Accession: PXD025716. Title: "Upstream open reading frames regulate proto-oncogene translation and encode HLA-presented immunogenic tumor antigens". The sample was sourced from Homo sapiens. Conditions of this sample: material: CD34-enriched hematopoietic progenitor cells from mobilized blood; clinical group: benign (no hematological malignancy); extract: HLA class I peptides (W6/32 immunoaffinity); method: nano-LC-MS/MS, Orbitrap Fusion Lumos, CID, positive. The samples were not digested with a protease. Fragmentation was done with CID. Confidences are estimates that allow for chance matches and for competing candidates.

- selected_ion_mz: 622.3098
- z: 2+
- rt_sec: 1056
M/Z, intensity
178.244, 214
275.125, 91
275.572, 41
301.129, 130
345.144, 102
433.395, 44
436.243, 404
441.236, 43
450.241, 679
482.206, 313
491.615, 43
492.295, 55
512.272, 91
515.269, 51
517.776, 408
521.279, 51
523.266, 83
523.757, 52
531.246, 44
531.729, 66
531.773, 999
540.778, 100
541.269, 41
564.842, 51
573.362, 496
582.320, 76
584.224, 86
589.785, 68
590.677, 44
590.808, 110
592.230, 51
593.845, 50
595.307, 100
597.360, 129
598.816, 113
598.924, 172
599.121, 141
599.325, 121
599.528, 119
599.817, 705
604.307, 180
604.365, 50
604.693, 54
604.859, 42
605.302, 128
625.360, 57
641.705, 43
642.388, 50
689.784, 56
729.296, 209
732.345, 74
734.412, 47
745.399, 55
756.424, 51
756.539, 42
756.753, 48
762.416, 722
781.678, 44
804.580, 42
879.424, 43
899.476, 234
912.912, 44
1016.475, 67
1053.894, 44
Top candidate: ARHFLHHYY
Confidence: high
Elemental formula: C60H78N18O12; Theoretical neutral mass: 1242.6047 Da; Error: +0.3 ppm; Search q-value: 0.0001; Source protein: Synaptic plasticity regulator PANTS (C22orf39, Q6P5X5); Residues: 26-34; Organism: Homo sapiens; Residues the ladder does not order: A1-R2
Fragment annotation: y2 345.14, b7-H2O 2+ 441.24, b7 2+ 450.24, y3 482.21, b4 512.27, b8-NH3 2+ 523.27, b8 2+ 531.77, a5 597.36, b5 625.36, y5 732.35, b6-NH3 745.40, b6 762.42, y6 879.42, b7 899.48, y7 1016.48